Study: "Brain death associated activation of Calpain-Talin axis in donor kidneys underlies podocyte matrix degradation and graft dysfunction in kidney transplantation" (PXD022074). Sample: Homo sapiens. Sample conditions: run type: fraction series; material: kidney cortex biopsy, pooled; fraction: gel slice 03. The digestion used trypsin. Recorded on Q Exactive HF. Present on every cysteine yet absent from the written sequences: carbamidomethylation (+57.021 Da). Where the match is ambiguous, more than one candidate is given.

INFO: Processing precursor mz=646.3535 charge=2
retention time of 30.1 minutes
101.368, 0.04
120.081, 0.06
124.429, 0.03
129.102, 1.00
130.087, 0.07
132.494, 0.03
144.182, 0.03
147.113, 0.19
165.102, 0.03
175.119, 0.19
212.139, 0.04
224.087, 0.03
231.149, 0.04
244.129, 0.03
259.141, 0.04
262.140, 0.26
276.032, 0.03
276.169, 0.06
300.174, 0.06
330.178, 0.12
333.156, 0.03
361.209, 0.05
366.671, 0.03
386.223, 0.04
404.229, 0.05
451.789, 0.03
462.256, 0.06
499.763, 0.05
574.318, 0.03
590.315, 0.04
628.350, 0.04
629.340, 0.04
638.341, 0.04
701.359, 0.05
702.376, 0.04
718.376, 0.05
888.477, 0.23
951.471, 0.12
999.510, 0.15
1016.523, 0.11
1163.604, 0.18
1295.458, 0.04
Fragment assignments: imm F = 120.081 | y1-18 = 129.102 | y1-17 = 130.087 | y1 = 147.113 | y2-18 = 244.129 | b2-17 = 259.141 | y2 = 262.140 | b2 = 276.169 | internal FQG = 333.156 | y3 = 361.209 | b3 = 404.229 | y4 = 462.256 | y9-18^2 = 499.763 | y5 = 590.315 | y6 = 718.376 | y8 = 888.477 | y9-17 = 999.510 | y10 = 1163.604
Best candidate: KFQGLQQTVDK (confidence 99%)
Molecular formula: C57H94N16O18; Calculated mass: 1290.6932 Da; Precursor error: -0.6 ppm; Organism: Homo sapiens